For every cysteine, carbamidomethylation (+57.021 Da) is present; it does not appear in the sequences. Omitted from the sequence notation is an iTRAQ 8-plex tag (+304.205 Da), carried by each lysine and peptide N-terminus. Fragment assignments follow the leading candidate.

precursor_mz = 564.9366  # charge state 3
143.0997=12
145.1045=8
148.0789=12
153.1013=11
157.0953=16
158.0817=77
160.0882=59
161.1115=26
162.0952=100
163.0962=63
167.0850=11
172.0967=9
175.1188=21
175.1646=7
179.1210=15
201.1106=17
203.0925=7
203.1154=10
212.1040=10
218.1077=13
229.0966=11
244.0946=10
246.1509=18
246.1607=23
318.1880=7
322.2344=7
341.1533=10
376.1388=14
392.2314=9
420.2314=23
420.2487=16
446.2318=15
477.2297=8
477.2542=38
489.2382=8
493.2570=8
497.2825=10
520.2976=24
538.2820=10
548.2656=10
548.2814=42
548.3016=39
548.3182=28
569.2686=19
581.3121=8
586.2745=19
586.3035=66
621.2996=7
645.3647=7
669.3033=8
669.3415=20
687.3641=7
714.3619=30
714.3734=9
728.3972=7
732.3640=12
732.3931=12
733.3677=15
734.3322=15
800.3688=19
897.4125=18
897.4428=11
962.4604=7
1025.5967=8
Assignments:
175.1188 → y1
246.1607 → y2
376.1388 → internal PM(ox)M
420.2314 → b1
477.2542 → b2
489.2382 → y4
520.2976 → a3
548.3016 → b3
569.2686 → y5-17
586.3035 → y5
714.3734 → b5-18
732.3931 → b5
800.3688 → y7-64
Peptide call: DGAPSPM(ox)MPNEAR - 0.55; DGAPSPMM(ox)PNEAR - 0.40
The site of the modification is ambiguous.
Protein: DNA-directed RNA polymerase subunit beta (POLR2B, A0ABI7VZA3)
Position in protein: 102-114
Protein's organism: Felis catus

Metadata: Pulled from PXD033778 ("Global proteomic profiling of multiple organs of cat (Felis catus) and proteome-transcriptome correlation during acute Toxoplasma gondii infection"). The sample originates from Felis catus. Recorded for this sample: time: 7 days post-infection. The proteins were cleaved with trypsin. MS/MS acquired on TripleTOF 5600.